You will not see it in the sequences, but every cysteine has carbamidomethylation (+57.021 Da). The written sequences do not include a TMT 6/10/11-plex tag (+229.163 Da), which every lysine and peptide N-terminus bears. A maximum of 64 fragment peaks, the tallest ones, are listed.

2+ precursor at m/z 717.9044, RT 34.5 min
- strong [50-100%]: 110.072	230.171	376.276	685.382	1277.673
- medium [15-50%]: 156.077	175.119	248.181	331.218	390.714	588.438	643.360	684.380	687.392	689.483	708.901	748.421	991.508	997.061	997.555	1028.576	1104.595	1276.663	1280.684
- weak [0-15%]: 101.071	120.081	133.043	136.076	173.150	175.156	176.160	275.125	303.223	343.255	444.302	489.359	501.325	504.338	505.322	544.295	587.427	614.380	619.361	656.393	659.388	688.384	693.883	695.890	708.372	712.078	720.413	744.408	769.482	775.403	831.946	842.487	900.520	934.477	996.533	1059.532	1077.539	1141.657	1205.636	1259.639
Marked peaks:
  230.171 intact tag
  303.223 a1+
  331.218 b1+
  376.276 y1+
  444.302 b2+
  501.325 b3+
  505.322 y2+
  544.295 y8-NH3++
  687.392 b5+
  708.901 parent-H2O++
  744.408 b6+
  748.421 y4+
  934.477 y6+
  991.508 y7+
  1059.532 b8+
  1104.595 y8+
Best match: TLGGEGWEK
Match confidence: 0.99
Chemical formula: C59[13C]8H105N13[15N]2O19; Theoretical neutral mass: 1433.7920 Da; Precursor mass error: +1.5 ppm; Measured neutral mass: 1433.794 Da

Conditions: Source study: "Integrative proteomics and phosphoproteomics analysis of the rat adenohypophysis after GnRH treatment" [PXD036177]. Species: Rattus norvegicus. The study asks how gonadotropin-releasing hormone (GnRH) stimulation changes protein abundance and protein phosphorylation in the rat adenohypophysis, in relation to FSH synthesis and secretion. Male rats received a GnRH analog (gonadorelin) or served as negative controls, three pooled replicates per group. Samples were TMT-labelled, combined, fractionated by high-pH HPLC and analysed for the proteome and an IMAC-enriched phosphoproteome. The sample: material: adenohypophysis; multiplexed conditions: negative control and GnRH (gonadorelin) treated. The sample was digested using trypsin. Spectra were acquired by HCD fragmentation; the instrument was Q Exactive HF.